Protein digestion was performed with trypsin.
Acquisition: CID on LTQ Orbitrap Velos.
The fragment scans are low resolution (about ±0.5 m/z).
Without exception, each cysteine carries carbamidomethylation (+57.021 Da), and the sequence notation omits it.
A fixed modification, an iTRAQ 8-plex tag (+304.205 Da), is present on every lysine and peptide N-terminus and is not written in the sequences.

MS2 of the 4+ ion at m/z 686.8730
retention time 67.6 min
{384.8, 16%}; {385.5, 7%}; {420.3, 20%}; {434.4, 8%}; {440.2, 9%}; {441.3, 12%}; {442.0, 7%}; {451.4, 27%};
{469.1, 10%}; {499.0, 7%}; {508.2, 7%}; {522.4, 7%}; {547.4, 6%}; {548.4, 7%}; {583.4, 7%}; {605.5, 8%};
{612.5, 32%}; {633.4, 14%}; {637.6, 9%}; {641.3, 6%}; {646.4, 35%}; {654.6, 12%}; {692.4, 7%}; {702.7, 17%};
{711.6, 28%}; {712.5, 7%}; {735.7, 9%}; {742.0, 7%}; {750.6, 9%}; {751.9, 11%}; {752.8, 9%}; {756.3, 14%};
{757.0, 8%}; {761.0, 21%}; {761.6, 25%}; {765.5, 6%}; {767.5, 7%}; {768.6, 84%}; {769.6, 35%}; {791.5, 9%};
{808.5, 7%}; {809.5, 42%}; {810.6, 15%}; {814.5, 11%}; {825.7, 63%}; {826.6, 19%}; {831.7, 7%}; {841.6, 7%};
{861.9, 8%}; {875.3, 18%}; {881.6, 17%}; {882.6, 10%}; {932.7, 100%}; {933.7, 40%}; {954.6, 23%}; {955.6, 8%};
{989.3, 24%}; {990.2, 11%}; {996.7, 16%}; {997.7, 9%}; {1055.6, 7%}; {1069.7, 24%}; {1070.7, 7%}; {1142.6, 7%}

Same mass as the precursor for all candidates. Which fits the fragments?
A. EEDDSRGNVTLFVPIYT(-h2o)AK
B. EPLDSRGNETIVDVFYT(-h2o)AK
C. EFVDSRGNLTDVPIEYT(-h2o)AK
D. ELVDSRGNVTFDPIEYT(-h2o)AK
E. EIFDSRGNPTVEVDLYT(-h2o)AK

E
A count of matched b and y ions gives 16 for A, 12 for B, 14 for C, 14 for D and 24 for E.

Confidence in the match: 90%
Ion assignments: 932.7 b14++, 768.6 y4, 825.7 b12++, 809.5 b4, 769.6 y4 isotope, 646.4 y15+++, 612.5 b8++, 711.6 b10++, 451.4 y1, 761.6 y11++, 989.3 b15++, 761.0 b11++, 875.3 b13++, 881.6 y5, 996.7 y6, 384.8 y4++, 810.6 b4 isotope, 882.6 y5 isotope, 791.5 b4-H2O, 997.7 y6 isotope, 605.5 y3, 434.4 b1, 548.4 y7++, 522.4 y2, 499.0 y6++, 547.4 b2